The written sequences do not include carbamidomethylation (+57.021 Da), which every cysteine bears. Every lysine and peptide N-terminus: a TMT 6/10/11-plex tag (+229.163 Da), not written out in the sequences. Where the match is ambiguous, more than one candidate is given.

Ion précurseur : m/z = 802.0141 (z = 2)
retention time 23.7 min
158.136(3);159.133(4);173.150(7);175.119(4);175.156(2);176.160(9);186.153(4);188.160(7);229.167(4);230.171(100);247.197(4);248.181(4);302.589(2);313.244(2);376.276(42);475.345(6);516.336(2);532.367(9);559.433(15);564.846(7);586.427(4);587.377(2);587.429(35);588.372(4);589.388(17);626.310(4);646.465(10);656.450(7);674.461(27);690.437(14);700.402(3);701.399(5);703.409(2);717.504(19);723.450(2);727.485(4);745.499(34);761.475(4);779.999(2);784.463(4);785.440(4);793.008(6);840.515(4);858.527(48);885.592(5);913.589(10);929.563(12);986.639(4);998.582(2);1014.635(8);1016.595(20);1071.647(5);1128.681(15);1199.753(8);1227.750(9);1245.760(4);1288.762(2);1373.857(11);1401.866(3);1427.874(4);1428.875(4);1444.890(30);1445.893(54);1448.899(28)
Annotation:
  376.28 y1 +K
  475.35 y2 +V
  532.37 y3 +G
  589.39 y4 +G
  690.44 y5 +T
  761.48 y6 +A
  858.53 y7 +P
  929.56 y8 +A
  1016.60 y9 +S
  587.43 b1 +K
  674.46 b2 +S
  745.50 b3 +A
  913.59 b5 +PA
  1014.64 b6 +T
  1128.68 b8 +GG
  564.85 b8++
  1227.75 b9 +V
  840.52 y7-H2O
  998.58 y9-H2O
  656.45 b2-H2O
  727.49 b3-H2O
  559.43 a1
  646.47 a2
  717.50 a3
  885.59 a5
  986.64 a6
  1199.75 a9
  793.01 precursor-H2O++
  230.17 intact tag
Top candidate: KSAPATGGVK
Match confidence: almost certain
Molecular formula: C63[13C]12H130N15[15N]3O19
Calculated monoisotopic mass: 1602.0073 Da
Share of listed intensity explained: 67%

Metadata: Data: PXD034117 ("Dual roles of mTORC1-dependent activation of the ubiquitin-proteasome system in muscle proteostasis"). Sample from Mus musculus. Gastrocnemius or tibialis anterior lysed in SDC, trypsin digested, TMT 10-plex labeled, high-pH fractionated into 12 fractions; nanoLC (EASY-nLC 1000, C18, 90 min gradient) on Q Exactive HF, HCD. Conditions of this sample: material: skeletal muscle. The sample was digested using trypsin. MS/MS acquired on Q Exactive HF.